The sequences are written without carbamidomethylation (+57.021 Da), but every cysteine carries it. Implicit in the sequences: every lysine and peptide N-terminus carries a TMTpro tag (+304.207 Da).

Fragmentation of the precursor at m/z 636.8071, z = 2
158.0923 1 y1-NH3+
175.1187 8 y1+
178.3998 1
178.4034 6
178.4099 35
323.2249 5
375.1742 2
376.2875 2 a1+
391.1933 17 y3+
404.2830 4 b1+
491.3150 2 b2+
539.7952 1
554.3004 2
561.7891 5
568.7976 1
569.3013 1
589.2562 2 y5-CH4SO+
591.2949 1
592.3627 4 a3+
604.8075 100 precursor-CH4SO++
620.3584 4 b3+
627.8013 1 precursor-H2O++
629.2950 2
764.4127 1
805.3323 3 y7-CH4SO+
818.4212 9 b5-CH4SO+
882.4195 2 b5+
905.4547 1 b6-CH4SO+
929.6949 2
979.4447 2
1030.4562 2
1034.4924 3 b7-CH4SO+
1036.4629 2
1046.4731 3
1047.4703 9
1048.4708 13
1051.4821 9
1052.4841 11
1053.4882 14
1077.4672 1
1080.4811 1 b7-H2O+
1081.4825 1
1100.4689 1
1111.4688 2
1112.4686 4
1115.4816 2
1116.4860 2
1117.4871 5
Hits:
1) VSEM[+15.9949]DSER, very likely
Mods: oxidation on M4; Calculated mass: 1271.5988 Da; Backbone bonds with an ion: 5 of 7; Protein: Liprin-beta-1 (PPFIBP1, Q86W92); Position in protein: 214-221; Taxon: Homo sapiens; Order not shown by the fragments: M4-D5, S6-E7

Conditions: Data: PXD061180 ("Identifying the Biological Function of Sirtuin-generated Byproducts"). Source species: Homo sapiens. Recorded for this sample: strain: HCT116; material: cell lysate; extract: soluble fraction after 48-58 °C heat gradient; multiplexed treatments: water control, O-acetyl-ADP-ribose, ADP-ribose, nicotinamide, NAD, AMP (1 mM each). Digest: trypsin. Spectra were acquired by HCD fragmentation; the instrument was Orbitrap Fusion Lumos.